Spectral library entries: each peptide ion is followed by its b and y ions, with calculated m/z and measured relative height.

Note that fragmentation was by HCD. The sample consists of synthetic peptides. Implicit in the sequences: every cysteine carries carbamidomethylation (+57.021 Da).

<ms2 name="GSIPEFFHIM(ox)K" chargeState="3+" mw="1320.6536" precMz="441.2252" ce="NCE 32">
<MZ>145.061 147.113 258.145 294.148 346.183 407.232 419.718 484.239 484.240 514.764 532.765 544.291 631.309 691.360 838.428 967.471</MZ>
<RelativeIntensity>23 35 5 62 5 42 12 8 8 6 100 51 10 38 96 59</RelativeIntensity>
<annotation>"b2" "y1" "b3" "y2" "y5(2+)" "y3" "y6(2+)" "y7(2+)" "b5" "b9(2+)" "y8(2+)" "y4" "b6" "y5" "y6" "y7"</annotation>
</ms2>

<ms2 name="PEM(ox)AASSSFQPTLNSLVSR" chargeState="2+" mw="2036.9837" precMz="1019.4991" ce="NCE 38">
<MZ>175.119 227.103 262.151 361.219 374.138 445.175 474.303 516.212 561.336 603.244 675.378 690.276 788.462 889.510 986.563 1114.621 1261.690 1348.722 1435.754 1522.786 1593.823 1664.860</MZ>
<RelativeIntensity>25 74 20 12 93 35 10 15 14 4 16 2 10 8 100 20 21 22 22 31 15 9</RelativeIntensity>
<annotation>"y1" "b2" "y2" "y3" "b3" "b4" "y4" "b5" "y5" "b6" "y6" "b7" "y7" "y8" "y9" "y10" "y11" "y12" "y13" "y14" "y15" "y16"</annotation>
</ms2>

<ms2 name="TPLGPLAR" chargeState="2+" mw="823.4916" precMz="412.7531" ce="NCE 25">
<MZ>175.119 199.108 228.650 257.161 312.192 313.703 362.229 369.213 456.293 513.314 579.350 626.398 723.451</MZ>
<RelativeIntensity>4 39 10 2 12 5 100 9 25 67 1 50 7</RelativeIntensity>
<annotation>"y1" "b2" "y4(2+)" "y5(2+)" "b3" "y6(2+)" "y7(2+)" "b4" "y4" "y5" "b6" "y6" "y7"</annotation>
</ms2>

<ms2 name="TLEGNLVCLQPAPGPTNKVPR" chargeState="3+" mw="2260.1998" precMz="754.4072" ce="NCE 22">
<MZ>215.139 272.172 344.182 401.203 483.280 515.246 567.325 628.330 631.354 687.896 727.398 767.912 817.446 873.988 931.009 959.520 965.553 1024.041 1128.572 1133.643</MZ>
<RelativeIntensity>56 8 15 4 26 8 42 10 9 9 9 80 79 20 8 52 24 100 8 20</RelativeIntensity>
<annotation>"b2" "y2" "b3" "b4" "y9(2+)" "b5" "y11(2+)" "b6" "y12(2+)" "y13(2+)" "b7" "y14(2+)" "y15(2+)" "y16(2+)" "y17(2+)" "y18(2+)" "y9" "y19(2+)" "b10" "y11"</annotation>
</ms2>

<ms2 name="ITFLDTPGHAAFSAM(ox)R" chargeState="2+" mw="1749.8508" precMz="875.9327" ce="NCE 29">
<MZ>175.119 215.139 362.207 393.191 453.716 475.292 480.223 482.227 530.753 581.277 590.318 627.292 638.791 691.366 695.333 698.329 768.867 769.366 819.391 906.425 963.447 982.499 1053.536 1060.499 1161.547 1276.574 1389.658 1536.726</MZ>
<RelativeIntensity>13 27 25 7 10 9 15 3 41 34 14 12 10 13 17 20 31 59 10 12 12 7 10 100 23 31 10 2</RelativeIntensity>
<annotation>"y1" "b2" "b3" "y3" "y8(2+)" "b4" "y4" "y9(2+)" "y10(2+)" "y11(2+)" "b5" "y5" "y12(2+)" "b6" "y13(2+)" "y6" "y14(2+)" "y7" "y15(2+)" "y8" "y9" "b9" "b10" "y10" "y11" "y12" "y13" "y14"</annotation>
</ms2>

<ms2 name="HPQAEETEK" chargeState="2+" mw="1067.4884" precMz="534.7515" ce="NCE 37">
<MZ>147.113 235.119 276.155 377.203 466.222 706.325 931.437</MZ>
<RelativeIntensity>83 79 22 27 65 39 100</RelativeIntensity>
<annotation>"y1" "b2" "y2" "y3" "y8(2+)" "y6" "y8"</annotation>
</ms2>

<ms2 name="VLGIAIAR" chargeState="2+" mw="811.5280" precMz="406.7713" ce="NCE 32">
<MZ>175.119 213.160 246.156 270.181 272.184 357.237 359.240 383.265 430.277 454.302 543.361 600.383 713.467</MZ>
<RelativeIntensity>10 14 3 9 1 1 5 1 24 1 6 100 17</RelativeIntensity>
<annotation>"y1" "b2" "y2" "b3" "y5(2+)" "y7(2+)" "y3" "b4" "y4" "b5" "y5" "y6" "y7"</annotation>
</ms2>

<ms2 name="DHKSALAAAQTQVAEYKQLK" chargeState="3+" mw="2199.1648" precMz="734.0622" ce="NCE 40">
<MZ>147.113 253.093 260.197 362.193 381.188 388.255 397.711 433.230 468.220 497.259 516.350 539.257 652.341 679.414 723.378 794.416 808.456 865.453 879.493 978.562 1207.668</MZ>
<RelativeIntensity>32 100 16 7 14 21 20 8 10 6 24 10 18 25 20 31 15 16 35 14 5</RelativeIntensity>
<annotation>"y1" "b2" "y2" "b7(2+)" "b3" "y3" "b8(2+)" "b9(2+)" "b4" "b10(2+)" "y4" "b5" "b6" "y5" "b7" "b8" "y6" "b9" "y7" "y8" "y10"</annotation>
</ms2>

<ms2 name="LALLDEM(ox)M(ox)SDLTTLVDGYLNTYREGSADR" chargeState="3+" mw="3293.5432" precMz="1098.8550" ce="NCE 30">
<MZ>175.119 185.128 298.213 411.297 505.237 526.324 527.749 584.771 655.366 751.355 802.401 808.869 858.403 914.945 965.469 1015.993 1072.535 1130.048 1173.564 1247.082 1320.599 1385.121 1442.634 1467.691 1499.176 1501.703</MZ>
<RelativeIntensity>26 59 100 10 7 9 6 8 5 64 6 32 27 20 32 38 49 36 67 30 30 17 52 14 9 15</RelativeIntensity>
<annotation>"y1" "b2" "b3" "b4" "y5" "b5" "y9(2+)" "y10(2+)" "b6" "y13(2+)" "b7" "y14(2+)" "y15(2+)" "y16(2+)" "y17(2+)" "y18(2+)" "y19(2+)" "y20(2+)" "y21(2+)" "y22(2+)" "y23(2+)" "y24(2+)" "y25(2+)" "b26(2+)" "y26(2+)" "y13"</annotation>
</ms2>

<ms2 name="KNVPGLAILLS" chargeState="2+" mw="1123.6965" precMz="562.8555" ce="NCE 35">
<MZ>106.050 219.134 243.145 305.190 332.218 340.708 342.214 397.250 439.266 453.792 496.288 510.334 609.372 680.409 783.497 793.493 906.577 1019.661</MZ>
<RelativeIntensity>5 38 3 2 3 21 21 14 1 5 1 1 13 80 4 100 52 1</RelativeIntensity>
<annotation>"y1" "y2" "b2" "b6(2+)" "y3" "b7(2+)" "b3" "b8(2+)" "b4" "b9(2+)" "b5" "b10(2+)" "b6" "b7" "y8" "b8" "b9" "b10"</annotation>
</ms2>

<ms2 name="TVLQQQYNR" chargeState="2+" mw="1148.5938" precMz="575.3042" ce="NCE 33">
<MZ>175.119 201.123 289.162 290.646 314.207 354.675 418.704 442.266 452.225 475.246 524.780 570.325 580.284 698.383 708.342 836.401 949.485 1048.553</MZ>
<RelativeIntensity>9 65 11 1 8 1 4 2 20 5 1 1 30 1 78 66 100 2</RelativeIntensity>
<annotation>"y1" "b2" "y2" "y4(2+)" "b3" "y5(2+)" "y6(2+)" "b4" "y3" "y7(2+)" "y8(2+)" "b5" "y4" "b6" "y5" "y6" "y7" "y8"</annotation>
</ms2>

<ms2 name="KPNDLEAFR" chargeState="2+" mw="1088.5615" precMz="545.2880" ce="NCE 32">
<MZ>175.119 226.155 322.187 340.198 393.224 432.714 455.225 481.241 522.267 568.309 635.351 697.352 750.378 768.389 864.421 915.457 961.474</MZ>
<RelativeIntensity>12 8 6 1 11 1 4 43 12 1 21 3 17 3 35 2 100</RelativeIntensity>
<annotation>"y1" "b2" "y2" "b3" "y3" "y7(2+)" "b4" "y8(2+)" "y4" "b5" "y5" "b6" "y6" "b7" "y7" "b8" "y8"</annotation>
</ms2>

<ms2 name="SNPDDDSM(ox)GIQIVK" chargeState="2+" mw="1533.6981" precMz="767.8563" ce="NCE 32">
<MZ>147.113 202.082 246.181 299.135 359.265 414.162 487.324 529.189 600.408 644.216 657.429 667.319 724.340 731.248 804.465 891.497 935.305 1006.524 1048.389 1121.551 1176.447 1236.578 1289.531 1333.630</MZ>
<RelativeIntensity>27 31 30 1 15 1 24 1 4 1 22 100 1 1 8 17 1 10 1 16 1 16 1 13</RelativeIntensity>
<annotation>"y1" "b2" "y2" "b3" "y3" "b4" "y4" "b5" "y5" "b6" "y6" "y12(2+)" "y13(2+)" "b7" "y7" "y8" "b9" "y9" "b10" "y10" "b11" "y11" "b12" "y12"</annotation>
</ms2>